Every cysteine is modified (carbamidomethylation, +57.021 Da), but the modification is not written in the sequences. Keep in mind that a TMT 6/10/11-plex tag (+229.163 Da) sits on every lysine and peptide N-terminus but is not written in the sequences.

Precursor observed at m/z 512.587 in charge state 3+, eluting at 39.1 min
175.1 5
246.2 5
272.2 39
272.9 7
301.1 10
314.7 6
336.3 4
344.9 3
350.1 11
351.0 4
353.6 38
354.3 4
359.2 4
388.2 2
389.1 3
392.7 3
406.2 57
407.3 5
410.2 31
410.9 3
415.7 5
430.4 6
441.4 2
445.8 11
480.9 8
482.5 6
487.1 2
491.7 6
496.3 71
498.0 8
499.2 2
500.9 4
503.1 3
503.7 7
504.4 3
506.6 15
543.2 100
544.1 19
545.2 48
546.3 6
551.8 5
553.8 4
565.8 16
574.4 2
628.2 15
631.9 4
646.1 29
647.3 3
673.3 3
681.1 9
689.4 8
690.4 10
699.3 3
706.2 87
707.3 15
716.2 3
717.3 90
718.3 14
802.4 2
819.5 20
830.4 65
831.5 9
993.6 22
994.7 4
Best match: AEDTALYHCAR, almost certain, 99%
Formula: C62[13C]4H103N18[15N]O21S
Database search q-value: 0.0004
Explained peaks:
ion	m/z
y1	175.1
y2	246.2
y3	406.2
y4	543.2
y4++	272.2
y5	706.2
y5++	353.6
y6++	410.2
y7++	445.8
y8++	496.3
y9++	553.8
b1	301.1
b3	545.2
b5	717.3
b5++	359.2
b6	830.4
b6++	415.7
b7	993.6
b8++	565.8
b10++	681.1
y3-H2O	388.2
y3-NH3	389.1
b4-H2O	628.2
b5-H2O	699.3
b5-H2O++	350.1
b9++ or b4	646.1
parent-H2O+++	506.6
y3 M+1	407.3
y4 M+1	544.1
b3 M+1	546.3
y5 M+1	707.3
b5 M+1	718.3
b6 M+1	831.5
b7 M+1	994.7

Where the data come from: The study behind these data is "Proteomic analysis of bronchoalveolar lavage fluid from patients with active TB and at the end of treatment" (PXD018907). The sample derives from Homo sapiens. Experimental condition: material: bronchoalveolar lavage fluid supernatant; mixed groups: active TB pretreatment and end of treatment in one TMT set; extract: albumin and IgG depleted, C18 StageTip fractionated peptides; fraction: fraction 2. The peptides result from digestion with trypsin. Instrument: Orbitrap Fusion Lumos (fragmentation by CID). Expect fragment mass errors of up to 0.5 m/z.